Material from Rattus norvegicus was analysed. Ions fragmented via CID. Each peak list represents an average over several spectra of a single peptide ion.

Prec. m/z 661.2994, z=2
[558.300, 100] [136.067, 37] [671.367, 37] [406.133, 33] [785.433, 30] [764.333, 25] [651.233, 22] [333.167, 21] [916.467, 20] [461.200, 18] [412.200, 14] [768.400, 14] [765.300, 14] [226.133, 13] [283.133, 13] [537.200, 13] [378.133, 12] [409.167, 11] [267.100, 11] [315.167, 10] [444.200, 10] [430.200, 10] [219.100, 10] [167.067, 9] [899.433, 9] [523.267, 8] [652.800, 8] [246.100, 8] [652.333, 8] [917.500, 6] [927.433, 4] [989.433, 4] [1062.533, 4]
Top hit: Q(-17.03)MYMNLPQGEK (confidence 98%)
Modified residues: cyclisation to pyroglutamate on Q1 | Theoretical neutral mass: 1320.5842 Da | Cleavages seen: 5 of 10 | Taxon: Rattus norvegicus
Peak identities: 558.300 -> y5+; 671.367 -> y6+; 406.133 -> b3+; 785.433 -> y7+; 764.333 -> b6+; 651.233 -> b5+; 333.167 -> y3+; 916.467 -> y8+; 768.400 -> y7-NH3+; 537.200 -> b4+; 315.167 -> y3-H2O+; 444.200 -> y4-NH3+; 899.433 -> y8-NH3+; 652.800 -> precursor-NH3++; 989.433 -> b8+; 1062.533 -> y9-NH3+